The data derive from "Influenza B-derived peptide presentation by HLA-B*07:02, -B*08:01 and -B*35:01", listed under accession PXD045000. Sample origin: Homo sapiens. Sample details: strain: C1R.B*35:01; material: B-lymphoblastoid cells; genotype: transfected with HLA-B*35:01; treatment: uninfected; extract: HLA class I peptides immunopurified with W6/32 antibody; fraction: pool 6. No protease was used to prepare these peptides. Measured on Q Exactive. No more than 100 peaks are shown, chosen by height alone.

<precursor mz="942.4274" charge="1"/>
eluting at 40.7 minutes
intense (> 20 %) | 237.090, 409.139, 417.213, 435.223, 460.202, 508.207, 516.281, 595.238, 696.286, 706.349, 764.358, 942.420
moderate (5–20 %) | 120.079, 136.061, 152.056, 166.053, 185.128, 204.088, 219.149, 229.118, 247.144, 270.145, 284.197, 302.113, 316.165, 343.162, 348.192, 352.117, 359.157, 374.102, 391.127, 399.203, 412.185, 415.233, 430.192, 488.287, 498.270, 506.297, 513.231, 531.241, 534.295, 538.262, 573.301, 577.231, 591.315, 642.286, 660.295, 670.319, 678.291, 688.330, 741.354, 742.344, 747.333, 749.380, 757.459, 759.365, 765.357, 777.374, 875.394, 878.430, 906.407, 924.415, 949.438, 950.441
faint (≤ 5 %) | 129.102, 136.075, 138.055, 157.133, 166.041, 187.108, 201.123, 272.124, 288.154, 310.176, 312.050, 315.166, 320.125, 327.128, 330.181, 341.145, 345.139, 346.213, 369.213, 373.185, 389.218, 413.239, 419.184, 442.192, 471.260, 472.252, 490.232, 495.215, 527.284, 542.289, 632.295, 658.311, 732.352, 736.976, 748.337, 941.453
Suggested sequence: FVTSVGDAM(ox)
Certainty: 99%
Modifications: oxidation on M9
Chemical formula: C40H63N9O15S
Theoretical neutral mass: 941.4164 Da
Precursor mass error: +3.9 ppm
Intensity explained: 56%
Bond coverage: 7 of 8
Protein match: Pogo transposable element with ZNF domain (POGZ, Q7Z3K3)
Precursor neutral mass: 941.420 Da
Ion assignments:
- y1, 166.053
- y2, 237.090
- y3, 352.117
- y4, 409.139
- y5, 508.207
- y6, 595.238
- y7, 696.286
- b2, 247.144
- b3, 348.192
- b4, 435.223
- b5, 534.295
- b6, 591.315
- b8, 777.374
- y4-CH4SO, 345.139
- y4-H2O, 391.127
- y6-CH4SO, 531.241
- y6-H2O, 577.231
- b4-H2O, 417.213
- b5-H2O, 516.281
- b6-H2O, 573.301
- b7-H2O, 688.330
- b8-H2O, 759.365
- a2, 219.149
- a5, 506.297
- a8, 749.380
- precursor-CH4SO, 878.430
- precursor-H2O, 924.415
- precursor, 942.420
- internal SV, 187.108
- internal VT, 201.123
- internal VTS-H2O, 270.145
- internal VGD, 272.124
- internal VTS, 288.154
- internal VGDA, 343.162
- internal SVGD, 359.157
- imm(F), 120.079